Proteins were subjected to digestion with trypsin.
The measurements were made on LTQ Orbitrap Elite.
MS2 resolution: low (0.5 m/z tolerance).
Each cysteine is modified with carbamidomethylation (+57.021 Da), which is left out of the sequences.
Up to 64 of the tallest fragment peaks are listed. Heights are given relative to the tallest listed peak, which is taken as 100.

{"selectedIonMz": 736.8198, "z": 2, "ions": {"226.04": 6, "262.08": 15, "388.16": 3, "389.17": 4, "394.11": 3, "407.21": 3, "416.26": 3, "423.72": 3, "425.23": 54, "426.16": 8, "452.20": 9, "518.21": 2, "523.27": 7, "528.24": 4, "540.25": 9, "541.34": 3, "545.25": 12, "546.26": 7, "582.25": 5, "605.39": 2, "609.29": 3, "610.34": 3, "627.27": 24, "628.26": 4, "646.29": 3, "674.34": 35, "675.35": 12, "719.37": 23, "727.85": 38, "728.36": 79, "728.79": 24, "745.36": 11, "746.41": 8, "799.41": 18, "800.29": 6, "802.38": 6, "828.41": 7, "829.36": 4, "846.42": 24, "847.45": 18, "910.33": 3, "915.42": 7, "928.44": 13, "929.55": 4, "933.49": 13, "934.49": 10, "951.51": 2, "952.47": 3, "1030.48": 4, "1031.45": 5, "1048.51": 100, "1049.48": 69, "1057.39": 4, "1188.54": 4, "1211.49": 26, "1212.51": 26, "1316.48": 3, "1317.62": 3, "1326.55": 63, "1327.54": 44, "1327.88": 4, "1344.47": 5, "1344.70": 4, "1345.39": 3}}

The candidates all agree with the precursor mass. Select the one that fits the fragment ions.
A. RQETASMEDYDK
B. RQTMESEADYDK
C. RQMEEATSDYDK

C

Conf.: near certain, 99%
Ions assigned: 262.08 y(2); 388.16 a(3); 407.21 y(3)-H2O; 416.26 b(3); 425.23 y(3); 426.16 y(3) 13C; 523.27 y(4)-NH3; 528.24 b(4)-NH3; 540.25 y(4); 541.34 y(4) 13C; 545.25 b(4); 609.29 y(5)-H2O; 627.27 y(5); 628.26 y(5) 13C; 646.29 a(5); 674.34 b(5); 675.35 b(5) 13C; 727.85 precursor-H2O^2; 728.36 y(6); 745.36 b(6); 799.41 y(7); 800.29 y(7) 13C; 828.41 b(7)-H2O; 846.42 b(7); 910.33 y(8)-H2O; 915.42 b(8)-H2O; 928.44 y(8); 929.55 y(8) 13C; 933.49 b(8); 934.49 b(8) 13C; 1030.48 b(9)-H2O; 1031.45 b(9)-NH3; 1048.51 b(9); 1049.48 b(9) 13C; 1057.39 y(9); 1188.54 y(10); 1211.49 b(10); 1316.48 y(11); 1326.55 b(11); 1327.54 b(11) 13C